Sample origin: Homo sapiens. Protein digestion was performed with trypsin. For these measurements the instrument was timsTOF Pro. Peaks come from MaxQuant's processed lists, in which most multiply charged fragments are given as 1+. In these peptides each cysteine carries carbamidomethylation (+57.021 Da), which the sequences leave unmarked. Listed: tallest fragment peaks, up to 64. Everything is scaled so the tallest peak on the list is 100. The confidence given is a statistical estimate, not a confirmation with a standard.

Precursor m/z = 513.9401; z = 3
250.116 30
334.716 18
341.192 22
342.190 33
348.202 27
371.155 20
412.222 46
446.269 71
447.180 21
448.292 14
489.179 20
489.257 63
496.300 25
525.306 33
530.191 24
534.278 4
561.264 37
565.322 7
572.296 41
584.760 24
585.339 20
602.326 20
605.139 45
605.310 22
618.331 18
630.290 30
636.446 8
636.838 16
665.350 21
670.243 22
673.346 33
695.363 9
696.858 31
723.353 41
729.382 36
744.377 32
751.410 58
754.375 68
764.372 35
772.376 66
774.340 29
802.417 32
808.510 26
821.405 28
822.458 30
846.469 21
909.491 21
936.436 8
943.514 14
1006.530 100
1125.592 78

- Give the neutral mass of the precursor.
  In daltons, 1538.798, from (m/z − 1.00728) × 3.

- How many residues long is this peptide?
  It contains 14 residues.

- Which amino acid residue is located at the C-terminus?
  That is lysine (K).

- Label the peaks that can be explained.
  y3 341.192
y4 412.222
y5 525.306
y7 751.410
y8 822.458
y9 909.491
y10 1006.530
y11²⁺ 572.296
b4 534.278
y11-H2O 1125.592
int. PIH 348.202

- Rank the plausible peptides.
  WPIHPSAPELAGHK
Probability: 0.99

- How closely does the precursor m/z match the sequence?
  Theoretical m/z 513.9404; mass error -0.6 ppm.

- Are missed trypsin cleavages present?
  There are none.

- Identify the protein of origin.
  Inactive rhomboid protein 1 (RHBDF1, Q96CC6), residues 528 to 541.